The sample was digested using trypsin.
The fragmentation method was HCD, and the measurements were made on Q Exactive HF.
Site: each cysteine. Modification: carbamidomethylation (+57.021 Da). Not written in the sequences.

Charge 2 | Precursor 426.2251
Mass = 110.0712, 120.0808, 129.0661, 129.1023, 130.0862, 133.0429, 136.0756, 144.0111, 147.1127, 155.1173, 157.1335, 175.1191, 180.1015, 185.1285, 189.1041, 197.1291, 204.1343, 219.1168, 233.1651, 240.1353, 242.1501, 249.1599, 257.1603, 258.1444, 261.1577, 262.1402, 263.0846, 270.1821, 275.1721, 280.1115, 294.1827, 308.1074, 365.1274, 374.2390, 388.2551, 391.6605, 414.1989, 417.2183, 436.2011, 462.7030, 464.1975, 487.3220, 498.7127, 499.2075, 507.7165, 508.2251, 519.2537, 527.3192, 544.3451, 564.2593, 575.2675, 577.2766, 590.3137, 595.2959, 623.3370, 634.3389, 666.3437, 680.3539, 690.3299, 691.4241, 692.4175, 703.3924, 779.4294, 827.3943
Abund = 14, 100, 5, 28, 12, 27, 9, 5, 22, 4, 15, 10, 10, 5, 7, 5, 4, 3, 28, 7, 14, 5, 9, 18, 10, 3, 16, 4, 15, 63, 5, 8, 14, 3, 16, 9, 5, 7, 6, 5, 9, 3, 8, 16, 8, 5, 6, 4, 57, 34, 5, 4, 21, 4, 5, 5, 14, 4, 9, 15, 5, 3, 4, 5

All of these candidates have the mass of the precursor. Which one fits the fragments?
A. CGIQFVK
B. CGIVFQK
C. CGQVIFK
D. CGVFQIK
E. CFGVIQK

The answer is E, CFGVIQK.

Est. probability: 99%
Peaks accounted for: 147.1127: y1; 275.1721: y2; 388.2551: y3; 487.3220: y4; 544.3451: y5; 691.4241: y6; 308.1074: b2; 365.1274: b3; 464.1975: b4; 577.2766: b5; 129.1023: y1-H2O; 130.0862: y1-NH3; 257.1603: y2-H2O; 258.1444: y2-NH3; 527.3192: y5-NH3; 133.0429: a1; 280.1115: a2; 436.2011: a4; 417.2183: parent-H2O²⁺; 242.1501: int(IQ); 270.1821: int(GVI); 120.0808: immonium F